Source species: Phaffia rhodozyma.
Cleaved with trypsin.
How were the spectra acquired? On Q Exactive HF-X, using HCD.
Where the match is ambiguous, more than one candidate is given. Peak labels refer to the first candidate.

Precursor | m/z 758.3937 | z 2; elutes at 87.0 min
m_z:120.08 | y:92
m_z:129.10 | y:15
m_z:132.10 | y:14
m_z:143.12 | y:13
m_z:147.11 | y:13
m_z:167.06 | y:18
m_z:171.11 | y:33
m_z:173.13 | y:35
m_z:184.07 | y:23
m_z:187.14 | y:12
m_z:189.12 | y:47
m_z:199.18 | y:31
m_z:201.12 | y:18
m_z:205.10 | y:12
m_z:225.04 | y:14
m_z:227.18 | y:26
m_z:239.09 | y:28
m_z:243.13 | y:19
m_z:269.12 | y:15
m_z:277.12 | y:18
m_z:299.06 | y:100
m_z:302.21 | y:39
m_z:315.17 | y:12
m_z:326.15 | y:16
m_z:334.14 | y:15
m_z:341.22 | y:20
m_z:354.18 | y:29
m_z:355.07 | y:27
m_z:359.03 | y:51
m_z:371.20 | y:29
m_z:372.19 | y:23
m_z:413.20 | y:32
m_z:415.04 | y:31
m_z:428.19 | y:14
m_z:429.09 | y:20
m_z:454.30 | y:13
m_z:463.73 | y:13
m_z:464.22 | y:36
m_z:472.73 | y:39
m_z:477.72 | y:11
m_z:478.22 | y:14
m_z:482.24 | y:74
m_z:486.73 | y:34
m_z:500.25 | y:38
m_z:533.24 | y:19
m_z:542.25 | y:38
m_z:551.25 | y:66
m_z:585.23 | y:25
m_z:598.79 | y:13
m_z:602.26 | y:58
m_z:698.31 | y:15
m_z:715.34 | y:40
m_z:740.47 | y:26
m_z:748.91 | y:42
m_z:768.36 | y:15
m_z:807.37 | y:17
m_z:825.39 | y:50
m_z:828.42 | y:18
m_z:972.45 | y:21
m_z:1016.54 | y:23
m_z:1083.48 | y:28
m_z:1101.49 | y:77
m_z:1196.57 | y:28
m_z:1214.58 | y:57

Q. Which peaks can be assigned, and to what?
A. y(1) at 132.10, y(2) at 189.12, y(3) at 302.21, y(10) at 1016.54, b(2) at 372.19, b(4) at 500.25, b(7) at 768.36, b(8) at 825.39, b(8)^2 at 413.20, b(9) at 972.45, b(9)^2 at 486.73, b(10) at 1101.49, b(10)^2 at 551.25, b(11) at 1214.58, y(2)-H2O at 171.11, b(2)-H2O at 354.18, b(4)-H2O at 482.24, b(8)-H2O at 807.37, b(9)-H2O^2 at 477.72, b(9)-NH3^2 at 478.22, b(10)-H2O at 1083.48, b(10)-H2O^2 at 542.25, b(11)-H2O at 1196.57, b(11)-H2O^2 at 598.79, internal LI-CO at 199.18, internal GF at 205.10, internal LI at 227.18, internal EL at 243.13, internal PGN at 269.12, internal FE at 277.12, internal PGNG at 326.15, internal GFE at 334.14, internal K(gg)GA at 371.20, internal PGNGFE at 602.26, immonium F at 120.08

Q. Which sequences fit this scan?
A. EK(gg)GAPGNGFELIGL (99%)